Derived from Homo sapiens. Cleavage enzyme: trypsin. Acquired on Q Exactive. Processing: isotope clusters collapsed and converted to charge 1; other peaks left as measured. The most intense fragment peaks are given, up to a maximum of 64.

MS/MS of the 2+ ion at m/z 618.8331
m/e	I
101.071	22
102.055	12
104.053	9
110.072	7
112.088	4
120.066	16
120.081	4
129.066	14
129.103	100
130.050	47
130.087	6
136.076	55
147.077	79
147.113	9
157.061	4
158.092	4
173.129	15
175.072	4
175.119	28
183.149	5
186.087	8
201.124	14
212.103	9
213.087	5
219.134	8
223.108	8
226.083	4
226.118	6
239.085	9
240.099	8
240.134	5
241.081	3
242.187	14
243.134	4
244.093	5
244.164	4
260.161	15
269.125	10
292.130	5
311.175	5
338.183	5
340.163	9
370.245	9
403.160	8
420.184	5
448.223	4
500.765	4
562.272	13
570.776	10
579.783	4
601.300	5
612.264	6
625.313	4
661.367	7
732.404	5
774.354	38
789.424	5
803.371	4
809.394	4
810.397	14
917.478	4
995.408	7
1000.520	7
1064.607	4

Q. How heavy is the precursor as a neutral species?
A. The m/z less the proton mass (1.00728), all multiplied by 2, is 1235.652 Da.

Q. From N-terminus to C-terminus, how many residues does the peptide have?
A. Peptide length = 11 residues.

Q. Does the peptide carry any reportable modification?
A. Nope.

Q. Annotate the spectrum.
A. {"y1 +T": 120.066, "y2 +V": 219.134, "b2 +IK": 242.187, "b3 +Q": 370.245, "b5 +YQ": 661.367, "b6 +A": 732.404, "b7 +G": 789.424, "b8 +Q": 917.478, "y1-H2O": 102.055, "y2-H2O": 201.124, "b9-H2O": 1000.520, "b9-H2O^2+": 500.765, "imm. Q": 101.071, "imm. Y": 136.076}

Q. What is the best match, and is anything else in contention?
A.
#1 IKQYQAGQTVT (confident, 99%)